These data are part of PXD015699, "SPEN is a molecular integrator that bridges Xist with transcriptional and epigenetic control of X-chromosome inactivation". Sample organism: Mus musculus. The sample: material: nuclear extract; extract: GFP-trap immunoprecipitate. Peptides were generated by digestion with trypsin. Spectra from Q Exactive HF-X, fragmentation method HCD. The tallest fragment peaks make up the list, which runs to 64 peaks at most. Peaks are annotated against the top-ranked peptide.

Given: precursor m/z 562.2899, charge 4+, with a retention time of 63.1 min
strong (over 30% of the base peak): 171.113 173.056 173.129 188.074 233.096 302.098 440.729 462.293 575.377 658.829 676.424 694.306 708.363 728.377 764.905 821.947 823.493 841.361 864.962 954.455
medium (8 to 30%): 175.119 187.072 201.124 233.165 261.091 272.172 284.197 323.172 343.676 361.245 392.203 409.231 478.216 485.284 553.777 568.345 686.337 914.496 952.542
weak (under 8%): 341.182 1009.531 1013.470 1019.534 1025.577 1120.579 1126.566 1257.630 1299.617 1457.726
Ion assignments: 175.119 (y1 +R) | 272.172 (y2 +P) | 409.231 (y3 +H) | 658.829 (y10++) | 708.363 (y11++ +V) | 764.905 (y12++ +L) | 864.962 (y14++ +SL) | 914.496 (y15++ +V) | 261.091 (b2 +ME) | 392.203 (y3-NH3) | 1299.617 (y10-NH3) | 233.096 (a2)
ID: MEGTVSLLVFRQEEAFHPR, probability 99%
Calculated monoisotopic mass: 2245.1314 Da
Precursor mass error: -0.4 ppm
Share of listed intensity explained: 35%
Bond coverage: 9 of 18
From protein: Partitioning defective 3 homolog (Pard3, Q99NH2)
Order taken from the database: M1-E2, G3-T4, S6-L7, F10-F16